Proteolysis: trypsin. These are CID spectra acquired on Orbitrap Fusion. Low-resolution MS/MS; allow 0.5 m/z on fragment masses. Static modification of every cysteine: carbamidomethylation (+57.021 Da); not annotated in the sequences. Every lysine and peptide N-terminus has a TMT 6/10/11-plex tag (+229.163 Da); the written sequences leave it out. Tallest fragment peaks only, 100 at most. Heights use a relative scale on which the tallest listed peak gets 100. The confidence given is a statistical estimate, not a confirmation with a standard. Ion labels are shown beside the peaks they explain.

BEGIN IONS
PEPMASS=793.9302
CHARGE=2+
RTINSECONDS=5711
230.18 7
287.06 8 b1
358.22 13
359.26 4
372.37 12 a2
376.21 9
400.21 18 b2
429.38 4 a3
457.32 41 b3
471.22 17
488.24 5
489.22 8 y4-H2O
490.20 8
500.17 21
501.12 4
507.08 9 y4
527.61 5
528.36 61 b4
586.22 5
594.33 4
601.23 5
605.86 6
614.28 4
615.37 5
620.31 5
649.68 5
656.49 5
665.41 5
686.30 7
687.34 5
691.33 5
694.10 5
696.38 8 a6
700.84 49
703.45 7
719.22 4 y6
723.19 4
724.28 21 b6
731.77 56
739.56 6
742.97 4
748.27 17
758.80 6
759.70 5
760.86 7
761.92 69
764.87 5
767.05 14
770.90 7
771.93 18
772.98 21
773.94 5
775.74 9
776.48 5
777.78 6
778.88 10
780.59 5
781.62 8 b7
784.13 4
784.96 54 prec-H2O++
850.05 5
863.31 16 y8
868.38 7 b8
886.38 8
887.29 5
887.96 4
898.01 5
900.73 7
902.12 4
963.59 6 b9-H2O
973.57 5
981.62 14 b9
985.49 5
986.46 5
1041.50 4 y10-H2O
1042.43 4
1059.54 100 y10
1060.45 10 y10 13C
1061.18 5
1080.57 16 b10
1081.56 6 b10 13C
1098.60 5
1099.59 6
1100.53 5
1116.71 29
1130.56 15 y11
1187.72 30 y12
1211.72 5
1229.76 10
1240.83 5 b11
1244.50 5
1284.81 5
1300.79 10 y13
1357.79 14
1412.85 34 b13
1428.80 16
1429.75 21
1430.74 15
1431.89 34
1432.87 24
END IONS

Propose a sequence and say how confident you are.
GLGAPVGSLVCGDR
Confidence: 99%

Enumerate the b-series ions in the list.
b1, b2, b3, b4, b6, b7, b8, b9, b10, b11 and b13.

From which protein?
Threonine aldolase (PAPYR_2515, A0ABQ8USL0), residues 537 to 550.

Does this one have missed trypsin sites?
None present.